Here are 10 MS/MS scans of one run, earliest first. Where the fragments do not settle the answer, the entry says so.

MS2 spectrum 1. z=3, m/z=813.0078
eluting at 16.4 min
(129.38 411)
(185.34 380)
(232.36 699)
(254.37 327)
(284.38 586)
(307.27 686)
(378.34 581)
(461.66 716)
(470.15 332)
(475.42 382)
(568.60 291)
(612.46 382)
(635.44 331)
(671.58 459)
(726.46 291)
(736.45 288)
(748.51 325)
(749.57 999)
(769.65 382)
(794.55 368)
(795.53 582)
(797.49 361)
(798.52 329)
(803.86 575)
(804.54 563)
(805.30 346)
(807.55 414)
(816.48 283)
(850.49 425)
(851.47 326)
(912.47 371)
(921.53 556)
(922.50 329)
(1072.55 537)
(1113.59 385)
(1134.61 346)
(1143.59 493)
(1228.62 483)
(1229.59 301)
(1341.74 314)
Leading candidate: (+57.02)-NRFC(+57.02)TNAQSSAAC(+57.02)DANHQDGR
Conf.: low, 60%
Fragment matches: 232.36 y2, 726.46 y6, 797.49 y7, 912.47 y8, 1072.55 y9, 1143.59 y10, 794.55 y15^2, 635.44 b4, 736.45 b5, 850.49 b6, 921.53 b7, 475.42 y4 or b3, 612.46 y5 or b10^2, 922.50 b7 M+1

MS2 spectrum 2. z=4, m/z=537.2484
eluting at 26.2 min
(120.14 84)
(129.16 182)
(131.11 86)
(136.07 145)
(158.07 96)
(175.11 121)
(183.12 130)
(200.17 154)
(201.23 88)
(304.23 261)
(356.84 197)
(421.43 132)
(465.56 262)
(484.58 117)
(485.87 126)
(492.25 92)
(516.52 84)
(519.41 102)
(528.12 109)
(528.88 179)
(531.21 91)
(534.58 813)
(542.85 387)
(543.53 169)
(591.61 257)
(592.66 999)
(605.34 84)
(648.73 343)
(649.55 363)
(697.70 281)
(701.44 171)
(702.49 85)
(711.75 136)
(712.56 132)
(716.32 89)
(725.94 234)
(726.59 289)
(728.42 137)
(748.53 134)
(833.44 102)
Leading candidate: AQYENDELDPELHGAC(+57.02)KR with an M+1 precursor
Conf.: very high, 99%
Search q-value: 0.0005
Fragment matches: 175.11 y1, 591.61 y5, 728.42 y6, 421.43 y7^2, 485.87 y8^2, 356.84 y9^3, 648.73 y11^2, 649.55 y16^3, 200.17 b2, 492.25 b4, 534.58 y9^2 or y4, 136.07 immonium Y

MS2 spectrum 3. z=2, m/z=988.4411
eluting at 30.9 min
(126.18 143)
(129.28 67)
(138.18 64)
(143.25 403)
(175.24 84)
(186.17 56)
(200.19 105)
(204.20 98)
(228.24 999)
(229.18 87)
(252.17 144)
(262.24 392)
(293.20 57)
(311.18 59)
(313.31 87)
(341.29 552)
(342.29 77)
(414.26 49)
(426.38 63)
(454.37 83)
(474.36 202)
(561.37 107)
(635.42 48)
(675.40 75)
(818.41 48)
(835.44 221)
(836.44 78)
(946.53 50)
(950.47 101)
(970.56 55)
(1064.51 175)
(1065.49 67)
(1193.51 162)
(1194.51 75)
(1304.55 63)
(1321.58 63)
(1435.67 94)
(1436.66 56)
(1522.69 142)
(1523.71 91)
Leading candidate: (+57.02)-IGIISNQENDC(+57.02)NSPDSR
Conf.: moderate, 70%
Fragment matches: 175.24 y1, 262.24 y2, 474.36 y4, 561.37 y5, 675.40 y6, 835.44 y7, 950.47 y8, 1064.51 y9, 1193.51 y10, 1321.58 y11, 1435.67 y12, 1522.69 y13, 228.24 b2, 341.29 b3, 454.37 b4, 1304.55 y11-NH3, 143.25 a1, 200.19 a2, 313.31 a3, 426.38 a4, 836.44 y7 M+1, 1065.49 y9 M+1, 1194.51 y10 M+1, 1436.66 y12 M+1, 1523.71 y13 M+1

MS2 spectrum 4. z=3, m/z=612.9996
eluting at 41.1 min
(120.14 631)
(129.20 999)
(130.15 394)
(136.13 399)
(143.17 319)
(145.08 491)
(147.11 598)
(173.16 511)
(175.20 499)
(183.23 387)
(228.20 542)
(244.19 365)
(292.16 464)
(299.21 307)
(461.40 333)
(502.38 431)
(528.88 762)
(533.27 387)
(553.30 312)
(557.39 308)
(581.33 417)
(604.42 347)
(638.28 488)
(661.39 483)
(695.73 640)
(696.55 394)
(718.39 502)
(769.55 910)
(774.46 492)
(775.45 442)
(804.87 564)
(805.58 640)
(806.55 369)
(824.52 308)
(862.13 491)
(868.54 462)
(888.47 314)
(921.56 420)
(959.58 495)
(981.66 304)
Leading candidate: TAEPH(+57.02)PLLPGTIYTAAK
Conf.: very low, 30%
Fragment matches: 147.11 y1, 553.30 y5, 824.52 y8, 921.56 y9, 461.40 y9^2, 868.54 y16^2, 173.16 b2, 129.20 y1-H2O, 145.08 a2, 136.13 immonium Y

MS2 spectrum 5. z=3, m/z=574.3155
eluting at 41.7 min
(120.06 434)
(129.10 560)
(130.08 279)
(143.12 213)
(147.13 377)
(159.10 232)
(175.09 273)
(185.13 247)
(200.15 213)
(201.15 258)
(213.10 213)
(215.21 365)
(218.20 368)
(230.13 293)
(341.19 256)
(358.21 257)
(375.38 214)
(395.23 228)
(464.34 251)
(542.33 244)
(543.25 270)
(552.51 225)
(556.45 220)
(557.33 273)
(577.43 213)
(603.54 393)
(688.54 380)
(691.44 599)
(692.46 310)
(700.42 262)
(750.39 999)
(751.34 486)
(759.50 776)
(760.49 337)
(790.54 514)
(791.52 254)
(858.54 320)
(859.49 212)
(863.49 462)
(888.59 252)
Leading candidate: (+57.02)-HVGDLGNIVAGADKVAK
Conf.: very low, 35%
Runners-up: H(+57.02)VGDLGNIVAGADKVAK (very low, 25%)
Same sequence; the site is what is uncertain.
Fragment matches (top candidate): 147.13 y1, 218.20 y2, 159.10 y3^2, 688.54 y7, 759.50 y8, 858.54 y9, 750.39 b7, 863.49 b8, 129.10 y1-H2O, 200.15 y2-H2O, 201.15 y2-NH3, 542.33 y5-H2O, 751.34 b7 M+1, 760.49 y8 M+1, 859.49 y9 M+1

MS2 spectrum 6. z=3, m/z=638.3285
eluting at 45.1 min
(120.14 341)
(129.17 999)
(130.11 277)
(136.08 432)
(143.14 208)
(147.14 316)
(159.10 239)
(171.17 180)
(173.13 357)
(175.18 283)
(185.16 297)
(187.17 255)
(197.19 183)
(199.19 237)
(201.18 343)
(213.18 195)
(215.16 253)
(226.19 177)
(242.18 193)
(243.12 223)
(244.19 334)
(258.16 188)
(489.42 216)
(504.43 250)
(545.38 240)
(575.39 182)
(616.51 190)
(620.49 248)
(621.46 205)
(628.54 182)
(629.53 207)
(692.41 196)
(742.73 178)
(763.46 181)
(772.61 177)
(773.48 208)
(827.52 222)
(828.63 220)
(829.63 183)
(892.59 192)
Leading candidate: KADLPDWLEVKEDEPK with an M+1 precursor
Conf.: low, 60%
Fragment matches: 147.14 y1, 244.19 y2, 187.17 y3^2, 742.73 y12^2, 892.59 y15^2, 129.17 y1-H2O, 226.19 y2-H2O, 575.39 b10-H2O^2, 159.10 immonium W

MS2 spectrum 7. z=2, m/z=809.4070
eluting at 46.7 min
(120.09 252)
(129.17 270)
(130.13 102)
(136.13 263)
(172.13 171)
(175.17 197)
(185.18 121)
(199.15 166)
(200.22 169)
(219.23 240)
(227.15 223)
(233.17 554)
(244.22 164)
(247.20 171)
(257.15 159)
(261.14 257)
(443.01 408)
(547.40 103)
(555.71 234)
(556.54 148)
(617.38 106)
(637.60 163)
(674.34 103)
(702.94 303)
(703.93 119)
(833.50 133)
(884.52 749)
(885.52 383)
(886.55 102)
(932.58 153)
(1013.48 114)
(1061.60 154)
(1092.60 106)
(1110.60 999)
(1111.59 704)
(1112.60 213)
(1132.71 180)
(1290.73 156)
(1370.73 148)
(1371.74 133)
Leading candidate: VFPYPEPLNQEQR with an M+1 precursor
Conf.: very high, 99%
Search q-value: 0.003
Fragment matches: 175.17 y1, 674.34 y5, 884.52 y7, 443.01 y7^2, 1013.48 y8, 1110.60 y9, 555.71 y9^2, 637.60 y10^2, 1370.73 y11, 247.20 b2, 1092.60 y9-H2O, 219.23 a2, 120.09 immonium F, 136.13 immonium Y, 885.52 y7 M+1, 1111.59 y9 M+1, 1371.74 y11 M+1

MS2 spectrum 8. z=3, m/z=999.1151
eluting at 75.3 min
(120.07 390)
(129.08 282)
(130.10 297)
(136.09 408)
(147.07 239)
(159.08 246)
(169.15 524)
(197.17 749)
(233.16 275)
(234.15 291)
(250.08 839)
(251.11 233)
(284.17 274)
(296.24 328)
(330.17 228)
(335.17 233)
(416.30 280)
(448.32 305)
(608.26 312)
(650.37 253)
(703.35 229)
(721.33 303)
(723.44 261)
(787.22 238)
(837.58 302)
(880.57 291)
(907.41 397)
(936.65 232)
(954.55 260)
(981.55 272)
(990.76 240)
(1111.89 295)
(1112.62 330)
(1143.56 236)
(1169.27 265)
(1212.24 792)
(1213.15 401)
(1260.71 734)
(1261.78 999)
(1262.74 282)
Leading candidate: NYPVVSIEDAFDQDH(+57.02)WDAWSDLTSK
Conf.: very low, 30%
Fragment matches: 147.07 y1, 234.15 y2, 335.17 y3, 448.32 y4, 650.37 y6, 907.41 y8, 954.55 y15^2, 1111.89 y18^2, 1212.24 y20^2, 1261.78 y21^2, 129.08 y1-H2O, 130.10 y1-NH3, 250.08 a2, 120.07 immonium F, 136.09 immonium Y, 159.08 immonium W

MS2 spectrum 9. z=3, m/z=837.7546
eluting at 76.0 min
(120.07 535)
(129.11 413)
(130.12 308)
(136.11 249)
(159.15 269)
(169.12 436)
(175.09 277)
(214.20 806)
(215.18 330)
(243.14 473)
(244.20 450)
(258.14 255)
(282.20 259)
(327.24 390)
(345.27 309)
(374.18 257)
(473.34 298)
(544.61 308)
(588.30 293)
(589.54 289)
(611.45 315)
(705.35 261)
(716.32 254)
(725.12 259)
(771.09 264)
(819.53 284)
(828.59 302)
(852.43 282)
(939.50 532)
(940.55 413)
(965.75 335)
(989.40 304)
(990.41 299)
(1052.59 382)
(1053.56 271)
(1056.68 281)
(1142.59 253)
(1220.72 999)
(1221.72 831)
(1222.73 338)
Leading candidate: AC(+57.02)NQNQFGSVALPAISSGIFGFPK with an M+1 precursor
Conf.: high, 90%
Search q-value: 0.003
Fragment matches: 244.20 y2, 852.43 y8, 939.50 y9, 1052.59 y10, 1220.72 y12, 588.30 b5, 716.32 b6, 129.11 y1-H2O, 374.18 y3-NH3, 989.40 b9-H2O, 120.07 immonium F, 1053.56 y10 M+1, 1221.72 y12 M+1

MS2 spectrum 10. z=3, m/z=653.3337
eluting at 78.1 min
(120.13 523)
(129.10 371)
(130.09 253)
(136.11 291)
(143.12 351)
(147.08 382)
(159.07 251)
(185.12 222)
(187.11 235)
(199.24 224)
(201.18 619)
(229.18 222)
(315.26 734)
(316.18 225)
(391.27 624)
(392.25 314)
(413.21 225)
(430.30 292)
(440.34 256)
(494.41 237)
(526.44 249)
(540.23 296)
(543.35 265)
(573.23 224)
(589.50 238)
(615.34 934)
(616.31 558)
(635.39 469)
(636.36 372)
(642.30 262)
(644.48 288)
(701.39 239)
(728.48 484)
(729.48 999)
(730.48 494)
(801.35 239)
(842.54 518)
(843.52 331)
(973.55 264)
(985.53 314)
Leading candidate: (+57.02)-LTNNDIEQMISVLDPAK
Conf.: moderate, 65%
Fragment matches: 147.08 y1, 315.26 y3, 430.30 y4, 543.35 y5, 642.30 y6, 729.48 y7, 842.54 y8, 973.55 y9, 728.48 b6, 985.53 b8, 129.10 y1-H2O, 201.18 y2-NH3, 413.21 y4-NH3, 526.44 y5-NH3, 143.12 a1, 615.34 b5 or b10^2, 730.48 y7 M+1, 843.52 y8 M+1

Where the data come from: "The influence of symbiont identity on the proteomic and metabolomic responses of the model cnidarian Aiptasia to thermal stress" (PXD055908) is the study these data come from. The analysed material came from Exaiptasia diaphana. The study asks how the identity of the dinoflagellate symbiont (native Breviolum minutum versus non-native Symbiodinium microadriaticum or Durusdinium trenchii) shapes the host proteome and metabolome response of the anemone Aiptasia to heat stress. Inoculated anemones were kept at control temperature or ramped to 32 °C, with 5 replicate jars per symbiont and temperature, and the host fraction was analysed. Recorded for this sample: material: host tissue fraction (symbionts removed). Protease for the digest: trypsin. The fragmentation method was HCD, and the measurements were made on Orbitrap Fusion Lumos. Fragment tolerance: 0.5 m/z.